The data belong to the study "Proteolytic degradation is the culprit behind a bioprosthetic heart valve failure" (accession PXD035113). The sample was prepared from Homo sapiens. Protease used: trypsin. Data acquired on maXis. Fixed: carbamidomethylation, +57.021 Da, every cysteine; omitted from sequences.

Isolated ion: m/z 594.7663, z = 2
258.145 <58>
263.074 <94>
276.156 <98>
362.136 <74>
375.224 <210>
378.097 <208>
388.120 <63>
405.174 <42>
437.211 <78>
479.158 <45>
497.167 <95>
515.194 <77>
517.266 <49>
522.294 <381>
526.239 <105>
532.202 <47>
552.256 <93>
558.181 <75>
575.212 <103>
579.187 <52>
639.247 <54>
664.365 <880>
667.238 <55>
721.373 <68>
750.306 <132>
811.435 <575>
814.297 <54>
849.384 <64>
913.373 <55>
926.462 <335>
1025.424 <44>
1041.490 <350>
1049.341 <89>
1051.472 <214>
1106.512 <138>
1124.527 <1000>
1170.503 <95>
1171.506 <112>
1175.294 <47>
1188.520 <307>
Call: M(+15.99)DDFAAFVEK
Confidence: secure, 99%
PTMs: oxidation on M1 | Mass error: +1.0 ppm | Intensity explained: 60% | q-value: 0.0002 | Protein: Albumin (ALB, P02768) | Protein's organism: Homo sapiens | Measured neutral mass: 1187.518 Da | Specificity: one end was not made by the enzyme | Order not fixed by the main ion series: E9-K10
Peak labels: {"258.145": "y2-18", "263.074": "b2", "276.156": "y2", "375.224": "y3", "378.097": "b3", "405.174": "int. DFAA", "522.294": "y4", "532.202": "b5-64", "639.247": "a6", "664.365": "y6", "667.238": "b6", "750.306": "b7-64", "811.435": "y7", "814.297": "b7", "849.384": "b8-64", "913.373": "b8", "926.462": "y8", "1041.490": "y9", "1188.520": "precursor"}